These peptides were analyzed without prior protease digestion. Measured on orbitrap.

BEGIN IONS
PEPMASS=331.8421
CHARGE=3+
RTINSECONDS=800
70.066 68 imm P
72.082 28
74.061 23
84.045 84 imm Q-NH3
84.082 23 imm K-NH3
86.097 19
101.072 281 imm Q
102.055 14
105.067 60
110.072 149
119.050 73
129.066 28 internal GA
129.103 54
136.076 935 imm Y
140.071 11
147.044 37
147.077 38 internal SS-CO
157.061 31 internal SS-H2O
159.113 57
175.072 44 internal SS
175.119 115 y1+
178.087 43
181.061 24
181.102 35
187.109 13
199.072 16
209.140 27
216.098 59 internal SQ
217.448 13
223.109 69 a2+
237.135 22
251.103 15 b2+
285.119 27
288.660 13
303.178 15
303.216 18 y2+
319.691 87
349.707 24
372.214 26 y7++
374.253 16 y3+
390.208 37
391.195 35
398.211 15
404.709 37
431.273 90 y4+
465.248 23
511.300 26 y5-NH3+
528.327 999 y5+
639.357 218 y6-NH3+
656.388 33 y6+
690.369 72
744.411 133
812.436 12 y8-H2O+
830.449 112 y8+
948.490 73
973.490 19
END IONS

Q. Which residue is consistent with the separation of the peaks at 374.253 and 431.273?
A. Between the peaks lies a gap of 57.020, matching glycine (G), for which the residue mass is 57.021.

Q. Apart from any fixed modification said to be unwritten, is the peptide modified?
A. No, none.

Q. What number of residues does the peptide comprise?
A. Peptide length = 9 residues.

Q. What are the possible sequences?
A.
1) YSSQPGAKR (0.99)

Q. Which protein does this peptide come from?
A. WASH complex subunit 5 (WASHC5, Q12768), residues 195 to 203.

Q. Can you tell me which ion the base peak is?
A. The signal at m/z 528.327 corresponds to y5+, namely the last 5 residues (PGAKR), charge 1+.

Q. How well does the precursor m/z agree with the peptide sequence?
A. Referenced to the computed m/z of 331.8419, the error is +0.5 ppm.